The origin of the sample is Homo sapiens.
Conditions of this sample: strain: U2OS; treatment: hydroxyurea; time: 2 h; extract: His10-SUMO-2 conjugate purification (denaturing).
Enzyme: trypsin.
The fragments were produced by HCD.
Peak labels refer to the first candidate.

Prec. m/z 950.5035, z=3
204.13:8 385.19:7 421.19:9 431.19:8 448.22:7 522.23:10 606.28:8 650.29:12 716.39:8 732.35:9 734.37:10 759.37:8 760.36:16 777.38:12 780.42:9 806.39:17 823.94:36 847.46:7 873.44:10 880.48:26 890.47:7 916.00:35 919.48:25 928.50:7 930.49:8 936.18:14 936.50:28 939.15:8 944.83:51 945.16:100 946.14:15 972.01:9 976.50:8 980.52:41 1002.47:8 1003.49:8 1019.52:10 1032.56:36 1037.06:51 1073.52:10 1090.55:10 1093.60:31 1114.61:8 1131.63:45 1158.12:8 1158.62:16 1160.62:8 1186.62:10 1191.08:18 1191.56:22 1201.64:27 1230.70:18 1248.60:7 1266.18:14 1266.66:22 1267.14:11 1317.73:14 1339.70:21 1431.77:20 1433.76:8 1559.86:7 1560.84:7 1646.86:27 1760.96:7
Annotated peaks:
204.13 y2 +GK
421.19 y4 +GC[Carbamidomethyl]
522.23 y5 +T
650.29 y7 +GA
806.39 y8 +R
919.48 y9 +I
1032.56 y10 +I
1131.63 y11 +V
1230.70 y12 +V
1317.73 y13 +S
1431.77 y14 +N
716.39 y14^2
780.42 y15^2 +Q
1646.86 y16 +S
823.94 y16^2
880.48 y17^2 +I
916.00 y18^2 +A
980.52 y19^2 +E
1037.06 y20^2 +L
1093.60 y21^2 +I
1158.12 y22^2 +E
1201.64 y23^2 +S
1339.70 y25^2 +FE
448.22 b3 +[Carbamyl]-KFE
777.38 b6 +SEI
890.47 b7 +L
1019.52 b8 +E
1090.55 b9 +A
1114.61 y11-17
972.01 y19-17^2
431.19 b3-17
759.37 b6-18
760.36 b6-17
873.44 b7-17
1002.47 b8-17
1073.52 b9-17
944.83 precursor-17^3
945.16 precursor-17^3 13C
1158.62 y22^2 13C
Candidate peptides:
- [Carbamyl]-KFESEILEAISQNSVVIIRGATGC[Carbamidomethyl]GK (0.99)
Mods: carbamylation on the N-terminus and carbamidomethylation on C24
Theoretical neutral mass: 2848.4753 Da
Mass error: +4.7 ppm
Explained intensity: 75%
Backbone bonds with an ion: 21 of 25
Species: Homo sapiens
Order not shown by the fragments: F2-E3, G20-A21, G23-C24, G25-K26